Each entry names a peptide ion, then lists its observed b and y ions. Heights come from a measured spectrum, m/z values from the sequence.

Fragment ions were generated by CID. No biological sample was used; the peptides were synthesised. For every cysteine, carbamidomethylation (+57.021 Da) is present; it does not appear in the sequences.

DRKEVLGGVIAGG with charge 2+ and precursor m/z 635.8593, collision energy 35
1) 204.098 : 32 (y3)
2) 272.135 : 53 (b2)
3) 317.182 : 95 (y4)
4) 371.216 : 53 (b6^2)
5) 399.727 : 42 (b7^2)
6) 400.230 : 74 (b3)
7) 416.250 : 11 (y5)
8) 428.238 : 126 (b8^2)
9) 473.272 : 32 (y6)
10) 477.772 : 547 (b9^2)
11) 500.295 : 116 (y11^2)
12) 529.273 : 168 (b4)
13) 530.293 : 105 (y7)
14) 534.314 : 999 (b10^2)
15) 569.833 : 925 (b11^2)
16) 578.346 : 736 (y12^2)
17) 598.343 : 273 (b12^2)
18) 628.341 : 179 (b5)
19) 643.377 : 42 (y8)
20) 741.425 : 526 (b6)
21) 742.446 : 231 (y9)
22) 798.447 : 189 (b7)
23) 855.468 : 137 (b8)
24) 871.488 : 21 (y10)
25) 954.537 : 599 (b9)
26) 999.583 : 42 (y11)
27) 1067.621 : 168 (b10)
28) 1138.658 : 11 (b11)

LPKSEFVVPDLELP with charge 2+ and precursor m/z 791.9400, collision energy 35
1) 229.155 : 10 (y2)
2) 471.281 : 20 (y4)
3) 555.314 : 20 (b5)
4) 613.345 : 20 (b11^2)
5) 677.866 : 370 (b12^2)
6) 683.361 : 509 (y6)
7) 686.872 : 30 (y12^2)
8) 702.382 : 40 (b6)
9) 734.408 : 969 (b13^2)
10) 782.429 : 210 (y7)
11) 801.451 : 280 (b7)
12) 881.498 : 10 (y8)
13) 900.519 : 999 (b8)
14) 997.572 : 20 (b9)
15) 1112.599 : 50 (b10)
16) 1225.683 : 30 (b11)
17) 1354.725 : 160 (b12)
18) 1467.809 : 90 (b13)

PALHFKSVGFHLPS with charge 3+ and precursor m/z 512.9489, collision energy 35
1) 169.097 : 31 (b2)
2) 203.103 : 291 (y2)
3) 282.181 : 31 (b3)
4) 316.187 : 31 (y3)
5) 347.705 : 94 (b6^2)
6) 391.221 : 52 (b7^2)
7) 419.240 : 52 (b4)
8) 422.222 : 10 (y8^2)
9) 440.756 : 83 (b8^2)
10) 453.246 : 10 (y4)
11) 469.266 : 42 (b9^2)
12) 486.269 : 52 (y9^2)
13) 542.801 : 10 (b10^2)
14) 559.803 : 52 (y10^2)
15) 566.309 : 62 (b5)
16) 600.314 : 10 (y5)
17) 611.330 : 187 (b11^2)
18) 628.333 : 73 (y11^2)
19) 657.336 : 73 (y6)
20) 667.872 : 999 (b12^2)
21) 684.875 : 135 (y12^2)
22) 694.404 : 31 (b6)
23) 716.398 : 42 (b13^2)
24) 720.393 : 62 (y13^2)
25) 756.404 : 21 (y7)
26) 843.436 : 42 (y8)

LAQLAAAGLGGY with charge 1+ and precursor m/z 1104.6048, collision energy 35
1) 409.208 : 10 (y4)
2) 426.271 : 20 (b4)
3) 466.230 : 30 (y5)
4) 497.308 : 80 (b5)
5) 537.267 : 70 (y6)
6) 568.345 : 140 (b6)
7) 608.304 : 190 (y7)
8) 639.382 : 240 (b7)
9) 679.341 : 140 (y8)
10) 696.404 : 340 (b8)
11) 792.425 : 180 (y9)
12) 809.488 : 999 (b9)
13) 866.509 : 519 (b10)
14) 920.484 : 50 (y10)
15) 923.531 : 529 (b11)

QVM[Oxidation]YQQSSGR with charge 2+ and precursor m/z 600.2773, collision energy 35
1) 228.134 : 91 (b2)
2) 232.140 : 182 (y2)
3) 319.172 : 363 (y3)
4) 375.170 : 91 (b3)
5) 406.204 : 999 (y4)
6) 486.714 : 545 (y8^2)
7) 534.263 : 999 (y5)
8) 538.233 : 91 (b4)
9) 662.322 : 636 (y6)
10) 825.385 : 818 (y7)
11) 972.420 : 454 (y8)

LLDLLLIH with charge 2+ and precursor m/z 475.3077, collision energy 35
1) 156.077 : 30 (y1)
2) 227.175 : 310 (b2)
3) 269.161 : 70 (y2)
4) 342.202 : 140 (b3)
5) 382.245 : 190 (y3)
6) 418.766 : 10 (y7^2)
7) 455.286 : 110 (b4)
8) 495.329 : 190 (y4)
9) 568.370 : 140 (b5)
10) 608.413 : 110 (y5)
11) 681.455 : 60 (b6)
12) 723.440 : 999 (y6)
13) 794.539 : 20 (b7)
14) 836.524 : 40 (y7)

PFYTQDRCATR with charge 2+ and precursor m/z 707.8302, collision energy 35
1) 245.128 : 110 (b2)
2) 276.167 : 10 (y2)
3) 332.171 : 70 (y5^2)
4) 347.204 : 40 (y3)
5) 408.192 : 80 (b3)
6) 453.714 : 10 (y7^2)
7) 504.238 : 30 (y8^2)
8) 507.234 : 200 (y4)
9) 509.239 : 60 (b4)
10) 534.732 : 20 (b8^2)
11) 570.251 : 20 (b9^2)
12) 585.770 : 70 (y9^2)
13) 620.774 : 50 (b10^2)
14) 637.298 : 50 (b5)
15) 659.304 : 50 (y10^2)
16) 663.336 : 999 (y5)
17) 752.325 : 360 (b6)
18) 908.426 : 50 (b7)
19) 1068.457 : 20 (b8)
20) 1139.494 : 40 (b9)
21) 1240.542 : 110 (b10)

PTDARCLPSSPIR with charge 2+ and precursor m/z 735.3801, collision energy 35
1) 385.172 : 10 (b4)
2) 541.273 : 20 (b5)
3) 543.298 : 10 (y9^2)
4) 578.816 : 999 (y10^2)
5) 636.330 : 40 (y11^2)
6) 656.373 : 90 (y6)
7) 769.457 : 30 (y7)
8) 814.388 : 30 (b7)
9) 929.487 : 60 (y8)
10) 1085.504 : 20 (b10)
11) 1295.641 : 40 (b12)

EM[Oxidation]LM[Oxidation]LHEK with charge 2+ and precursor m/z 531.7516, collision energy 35
1) 276.155 : 500 (y2)
2) 413.214 : 250 (y3)
3) 458.699 : 500 (b7^2)
4) 467.230 : 749 (y7^2)
5) 526.298 : 250 (y4)
6) 673.334 : 250 (y5)
7) 786.418 : 999 (y6)
8) 787.348 : 749 (b6)
9) 916.390 : 250 (b7)

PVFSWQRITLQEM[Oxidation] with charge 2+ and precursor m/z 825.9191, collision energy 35
1) 295.096 : 170 (y2)
2) 344.197 : 50 (b3)
3) 423.154 : 280 (y3)
4) 431.229 : 50 (b4)
5) 451.238 : 10 (b7^2)
6) 507.780 : 20 (b8^2)
7) 517.769 : 30 (y8^2)
8) 536.238 : 320 (y4)
9) 558.303 : 30 (b9^2)
10) 610.808 : 30 (y9^2)
11) 614.846 : 40 (b10^2)
12) 617.308 : 60 (b5)
13) 637.286 : 360 (y5)
14) 654.324 : 10 (y10^2)
15) 678.875 : 210 (b11^2)
16) 727.858 : 160 (y11^2)
17) 743.396 : 999 (b12^2)
18) 745.367 : 130 (b6)
19) 750.370 : 190 (y6)
20) 777.393 : 70 (y12^2)
21) 901.468 : 260 (b7)
22) 906.471 : 230 (y7)
23) 1014.552 : 769 (b8)
24) 1034.530 : 230 (y8)
25) 1115.600 : 699 (b9)
26) 1220.609 : 140 (y9)
27) 1228.684 : 969 (b10)
28) 1307.641 : 140 (y10)
29) 1356.742 : 699 (b11)
30) 1454.710 : 110 (y11)
31) 1485.785 : 90 (b12)

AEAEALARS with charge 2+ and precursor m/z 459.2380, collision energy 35
1) 201.087 : 120 (b2)
2) 262.151 : 50 (y2)
3) 272.124 : 30 (b3)
4) 323.680 : 40 (y6^2)
5) 333.188 : 110 (y3)
6) 359.198 : 150 (y7^2)
7) 401.167 : 110 (b4)
8) 406.717 : 999 (b8^2)
9) 423.719 : 120 (y8^2)
10) 446.272 : 60 (y4)
11) 472.204 : 20 (b5)
12) 517.309 : 300 (y5)
13) 585.288 : 60 (b6)
14) 646.352 : 70 (y6)
15) 656.325 : 30 (b7)
16) 717.389 : 200 (y7)
17) 812.426 : 50 (b8)